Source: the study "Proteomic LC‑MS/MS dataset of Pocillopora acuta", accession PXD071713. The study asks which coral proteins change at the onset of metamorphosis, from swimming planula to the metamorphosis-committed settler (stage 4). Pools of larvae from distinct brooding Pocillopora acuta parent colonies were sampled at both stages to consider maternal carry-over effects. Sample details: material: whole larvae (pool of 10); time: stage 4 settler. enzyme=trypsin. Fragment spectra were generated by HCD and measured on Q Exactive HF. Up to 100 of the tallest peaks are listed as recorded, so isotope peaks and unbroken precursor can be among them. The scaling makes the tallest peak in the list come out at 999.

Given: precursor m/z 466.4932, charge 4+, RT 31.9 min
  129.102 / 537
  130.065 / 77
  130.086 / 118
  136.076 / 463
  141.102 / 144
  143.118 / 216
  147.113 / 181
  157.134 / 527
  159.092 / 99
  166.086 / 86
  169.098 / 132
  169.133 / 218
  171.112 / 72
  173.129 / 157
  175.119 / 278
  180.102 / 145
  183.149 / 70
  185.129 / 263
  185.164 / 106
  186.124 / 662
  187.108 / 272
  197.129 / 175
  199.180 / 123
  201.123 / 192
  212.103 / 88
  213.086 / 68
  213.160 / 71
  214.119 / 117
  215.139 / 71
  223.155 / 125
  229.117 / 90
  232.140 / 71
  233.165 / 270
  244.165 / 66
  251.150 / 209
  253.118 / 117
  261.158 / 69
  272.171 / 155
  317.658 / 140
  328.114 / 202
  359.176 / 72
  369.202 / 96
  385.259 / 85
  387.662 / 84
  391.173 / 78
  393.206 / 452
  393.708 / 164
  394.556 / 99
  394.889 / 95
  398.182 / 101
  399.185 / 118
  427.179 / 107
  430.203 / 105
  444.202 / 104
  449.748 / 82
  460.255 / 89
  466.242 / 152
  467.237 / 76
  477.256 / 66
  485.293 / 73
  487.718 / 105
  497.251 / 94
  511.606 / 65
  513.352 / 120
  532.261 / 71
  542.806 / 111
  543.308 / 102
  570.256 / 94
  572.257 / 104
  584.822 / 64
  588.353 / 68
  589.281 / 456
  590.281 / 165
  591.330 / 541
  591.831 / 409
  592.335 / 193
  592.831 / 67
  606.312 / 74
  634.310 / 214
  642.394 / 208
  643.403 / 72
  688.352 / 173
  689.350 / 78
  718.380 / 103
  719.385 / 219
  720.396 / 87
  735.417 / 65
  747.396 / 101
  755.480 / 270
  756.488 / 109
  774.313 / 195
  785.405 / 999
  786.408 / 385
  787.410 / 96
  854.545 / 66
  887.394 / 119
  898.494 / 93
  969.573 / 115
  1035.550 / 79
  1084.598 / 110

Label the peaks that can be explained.
175.119 (y1 +R), 232.140 (y2 +G), 369.202 (y3 +H), 532.261 (y4 +Y), 589.281 (y5 +G), 688.352 (y6 +V), 785.405 (y7 +P), 393.206 (y7^2+), 898.494 (y8 +L), 449.748 (y8^2+), 1035.550 (y9 +H), 185.129 (b2 +AL), 572.257 (y5-NH3), 157.134 (a2), 398.182 (internal-PNW), 497.251 (internal-PNWV), 634.310 (internal-PNWVH), 747.396 (internal-PNWVHL), 136.076 (imm. Y), 159.092 (imm. W), 393.708 (y7^2+ 13C), 590.281 (y5 13C), 689.350 (y6 13C), 786.408 (y7 13C), 787.410 (y7 13C2)

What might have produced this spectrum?
ALM(ox)PNWVHLPVGYHGR
Confidence: 0.98

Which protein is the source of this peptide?
Fumarylacetoacetase (pdam_00018187, A0A3M6TUD9, Pocillopora damicornis), residues 167 to 182 (other genes whose proteins hold it: 1).

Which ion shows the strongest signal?
The peak at m/z 785.405 comes from y7, that is, the last 7 residues (PVGYHGR), charge 1+.

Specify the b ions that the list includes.
b2.